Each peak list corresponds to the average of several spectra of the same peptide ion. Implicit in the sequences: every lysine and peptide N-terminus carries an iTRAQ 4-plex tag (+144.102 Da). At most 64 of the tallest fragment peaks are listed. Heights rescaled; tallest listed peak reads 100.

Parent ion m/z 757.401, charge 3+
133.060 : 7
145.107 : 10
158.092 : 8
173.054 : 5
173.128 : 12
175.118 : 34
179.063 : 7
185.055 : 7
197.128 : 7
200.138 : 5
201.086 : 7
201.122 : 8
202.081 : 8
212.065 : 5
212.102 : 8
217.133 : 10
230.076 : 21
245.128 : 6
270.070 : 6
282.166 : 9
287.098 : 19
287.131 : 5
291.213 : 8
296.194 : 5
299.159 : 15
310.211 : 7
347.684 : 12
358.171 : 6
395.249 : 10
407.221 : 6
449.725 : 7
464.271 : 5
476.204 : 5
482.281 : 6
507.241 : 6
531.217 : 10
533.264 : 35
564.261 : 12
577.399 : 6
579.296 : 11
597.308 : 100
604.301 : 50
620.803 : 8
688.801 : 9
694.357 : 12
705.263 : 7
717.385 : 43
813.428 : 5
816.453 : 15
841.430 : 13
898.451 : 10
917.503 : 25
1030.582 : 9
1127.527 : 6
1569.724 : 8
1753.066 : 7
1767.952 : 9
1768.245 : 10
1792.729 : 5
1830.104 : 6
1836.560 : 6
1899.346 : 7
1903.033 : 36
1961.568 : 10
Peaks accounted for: y1 175.118; y5 533.264; y6 604.301; y7 717.385; y8 816.453; y9 917.503; y10 1030.582; b1 282.166; b2 395.249; b3 482.281; b4 597.308; b4 2+ 299.159; b5 694.357; b5 2+ 347.684; b6 841.430; b7 898.451; b7 2+ 449.725; b8 2+ 507.241; b9 1127.527; b9 2+ 564.261; b10 2+ 620.803; y1-NH3 158.092; y2-NH3 287.131; y3-NH3 358.171; b3-H2O 464.271; b4-H2O 579.296; a6 813.428; int(GN[+0.9840]) 173.054; int(LS-CO) 173.128; int(AE) 201.086; int(LS) 201.122; int(N[+0.9840]N-CO) 202.081; int(PF-CO) 217.133; int(N[+0.9840]N) 230.076; int(PF) 245.128; int(GN[+0.9840]N) 287.098; int(PFGN[+0.9840]N) 531.217; intact tag 145.107
Interpretation: HLSDPFGN[+0.9840]NLLTVIAGTAER - more likely than not, 80%; HLSDPFGNN[+0.9840]LLTVIAGTAER - less likely, 15%
These differ only in where the modification sits.
Source protein: Chlorophyll a-b binding protein CP26, chloroplastic (LHCB5, Q9XF89)
Residues: 257-276

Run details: Sample origin: Arabidopsis thaliana. The fragments were produced by HCD.